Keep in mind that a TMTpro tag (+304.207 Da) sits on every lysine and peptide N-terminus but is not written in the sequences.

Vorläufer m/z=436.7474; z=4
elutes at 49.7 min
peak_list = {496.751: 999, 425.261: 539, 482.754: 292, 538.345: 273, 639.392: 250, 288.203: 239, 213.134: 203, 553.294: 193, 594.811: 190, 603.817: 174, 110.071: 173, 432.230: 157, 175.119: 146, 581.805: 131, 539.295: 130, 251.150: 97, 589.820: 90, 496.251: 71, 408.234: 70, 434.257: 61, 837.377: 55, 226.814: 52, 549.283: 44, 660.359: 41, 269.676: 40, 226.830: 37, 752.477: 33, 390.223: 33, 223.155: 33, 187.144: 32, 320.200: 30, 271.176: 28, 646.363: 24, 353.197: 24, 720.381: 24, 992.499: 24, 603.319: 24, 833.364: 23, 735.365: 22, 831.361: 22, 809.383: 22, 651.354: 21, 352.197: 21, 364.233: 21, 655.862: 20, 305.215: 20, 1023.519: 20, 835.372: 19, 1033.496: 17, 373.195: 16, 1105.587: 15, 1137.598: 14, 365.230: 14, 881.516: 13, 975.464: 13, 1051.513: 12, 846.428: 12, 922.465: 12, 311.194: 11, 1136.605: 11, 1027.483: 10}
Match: EDRGTEITLHLR, secure
Chemical formula: C68[13C]7H127N21[15N]2O24
Monoisotopic mass: 1742.9600 Da
Error: +0.3 ppm
Explained intensity: 78%
Precursor neutral mass: 1742.960 Da
Order taken from the database: G4-T5
Ions assigned:
175.119  y1
288.203  y2
425.261  y3
213.134  y3 2+
538.345  y4
269.676  y4 2+
639.392  y5
320.200  y5 2+
752.477  y6
881.516  y7
655.862  y11 2+
434.257  b1
549.283  b2
353.197  b3 2+
432.230  b5 2+
992.499  b6
496.751  b6 2+
1105.587  b7
553.294  b7 2+
603.817  b8 2+
660.359  b9 2+
271.176  y2-NH3
408.234  y3-NH3
311.194  y5-H2O 2+
373.195  b4-NH3 2+
846.428  b5-NH3
975.464  b6-NH3
594.811  b8-H2O 2+
651.354  b9-H2O 2+
720.381  b10-NH3 2+
223.155  internal LH-CO
251.150  internal LH
352.197  internal TLH
364.233  internal LHL
110.071  imm H
305.215  tag ion

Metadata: Proteins were proteolysed with trypsin. Measurements were performed with Orbitrap Fusion Lumos as the instrument.